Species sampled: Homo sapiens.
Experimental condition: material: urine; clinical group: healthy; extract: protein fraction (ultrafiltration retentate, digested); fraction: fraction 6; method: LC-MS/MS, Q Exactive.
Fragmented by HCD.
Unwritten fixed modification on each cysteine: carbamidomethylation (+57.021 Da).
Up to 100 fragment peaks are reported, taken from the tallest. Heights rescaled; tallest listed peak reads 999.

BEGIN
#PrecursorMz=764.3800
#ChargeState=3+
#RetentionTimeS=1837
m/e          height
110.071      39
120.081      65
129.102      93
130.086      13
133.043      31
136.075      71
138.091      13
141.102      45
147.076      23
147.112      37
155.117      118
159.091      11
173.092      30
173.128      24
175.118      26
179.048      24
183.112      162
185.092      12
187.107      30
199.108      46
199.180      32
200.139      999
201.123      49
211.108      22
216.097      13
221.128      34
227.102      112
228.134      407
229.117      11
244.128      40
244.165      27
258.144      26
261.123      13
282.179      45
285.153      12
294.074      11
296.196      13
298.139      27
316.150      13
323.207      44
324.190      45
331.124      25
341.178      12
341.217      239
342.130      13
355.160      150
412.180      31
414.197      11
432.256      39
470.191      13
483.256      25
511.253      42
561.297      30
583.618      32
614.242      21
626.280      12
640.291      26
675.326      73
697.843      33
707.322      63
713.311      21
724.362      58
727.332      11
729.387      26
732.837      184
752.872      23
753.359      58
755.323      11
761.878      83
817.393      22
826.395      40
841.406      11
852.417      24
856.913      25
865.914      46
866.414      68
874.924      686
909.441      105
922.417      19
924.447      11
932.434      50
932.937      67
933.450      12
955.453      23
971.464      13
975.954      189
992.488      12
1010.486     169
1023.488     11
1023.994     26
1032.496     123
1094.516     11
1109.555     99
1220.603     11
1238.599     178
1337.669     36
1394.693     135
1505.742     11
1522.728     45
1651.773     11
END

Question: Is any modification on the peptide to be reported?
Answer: No modification to report.

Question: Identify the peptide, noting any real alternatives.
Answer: NLLSDPEQGVEVTGQYEREK
Est. probability: 99%

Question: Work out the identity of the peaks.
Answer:
147.112 → y1
432.256 → y3
561.297 → y4
724.362 → y5
852.417 → y6
909.441 → y7
1010.486 → y8
1109.555 → y9
1238.599 → y10
1337.669 → y11
1394.693 → y12
697.843 → y12++
761.878 → y13++
1651.773 → y14
826.395 → y14++
874.924 → y15++
932.434 → y16++
975.954 → y17++
1032.496 → y18++
228.134 → b2
341.217 → b3
129.102 → y1-H2O
130.086 → y1-NH3
258.144 → y2-H2O
992.488 → y8-H2O
752.872 → y13-H2O++
753.359 → y13-NH3++
817.393 → y14-H2O++
865.914 → y15-H2O++
866.414 → y15-NH3++
1023.488 → y18-H2O++
211.108 → b2-NH3
323.207 → b3-H2O
324.190 → b3-NH3
200.139 → a2
173.128 → internal LS-CO
183.112 → internal LS-H2O
199.108 → internal PE-CO
201.123 → internal LS
227.102 → internal PE
229.117 → internal VE
285.153 → internal QGV
298.139 → internal LSD-H2O
316.150 → internal LSD
342.130 → internal DPE
355.160 → internal PEQ
412.180 → internal PEQG
414.197 → internal EQGV
511.253 → internal PEQGV
640.291 → internal PEQGVE
136.075 → imm. Y
932.937 → y16++ iso1
1023.994 → y18-H2O++ iso1

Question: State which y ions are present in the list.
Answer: y1, y3, y4, y5, y6, y7, y8, y9, y10, y11, y12, y13, y14, y15, y16, y17 and y18.

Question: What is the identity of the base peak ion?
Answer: m/z 200.139 is assigned as a2, that is, the first 2 residues (NL), charge 1+, minus CO.

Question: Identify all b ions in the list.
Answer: b2 and b3.

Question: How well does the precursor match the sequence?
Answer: Against the calculated m/z of 764.3765, the error is +4.6 ppm.